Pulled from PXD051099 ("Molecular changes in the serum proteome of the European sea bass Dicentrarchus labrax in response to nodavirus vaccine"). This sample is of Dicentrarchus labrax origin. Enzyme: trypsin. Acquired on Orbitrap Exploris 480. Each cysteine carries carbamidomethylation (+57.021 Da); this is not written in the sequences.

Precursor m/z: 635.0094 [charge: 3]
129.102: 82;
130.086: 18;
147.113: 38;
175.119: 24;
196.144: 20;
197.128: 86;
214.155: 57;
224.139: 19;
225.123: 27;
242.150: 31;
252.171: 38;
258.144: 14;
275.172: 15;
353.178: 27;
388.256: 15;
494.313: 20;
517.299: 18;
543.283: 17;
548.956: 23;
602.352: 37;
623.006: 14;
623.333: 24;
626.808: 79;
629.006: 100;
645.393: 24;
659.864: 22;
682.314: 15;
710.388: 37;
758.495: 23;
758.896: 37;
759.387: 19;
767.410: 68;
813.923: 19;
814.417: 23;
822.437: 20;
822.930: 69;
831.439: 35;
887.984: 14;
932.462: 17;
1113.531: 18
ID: QLQNTDSETKIKELQK
Estimated confidence: 99%
PTMs: none
Chemical formula: C80H139N23O30
Monoisotopic mass: 1902.0058 Da
Cleavages seen: 12 of 15
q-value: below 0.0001
Protein: B30.2/SPRY domain-containing protein (si:ch211-14a17.10, A0A8P4GA14)
Location: 1037-1052
Protein's organism: Dicentrarchus labrax
Measured neutral mass: 1902.006 Da
Residues the ladder does not order: S7-E8, T9-I11
Fragment assignments: y1 (147.113); y2 (275.172); y3 (388.256); y4 (517.299); y5 (645.393); y8^2+ (494.313); y10^2+ (602.352); y11^2+ (659.864); y12^2+ (710.388); y13^2+ (767.410); y14^2+ (831.439); y15^2+ (887.984); b2 (242.150); y1-H2O (129.102); y1-NH3 (130.086); y2-NH3 (258.144); y13-NH3^2+ (758.896); y14-H2O^2+ (822.437); y14-NH3^2+ (822.930); b2-H2O (224.139); b2-NH3 (225.123); b6-H2O (682.314); a2 (214.155); p-H2O^3+ (629.006)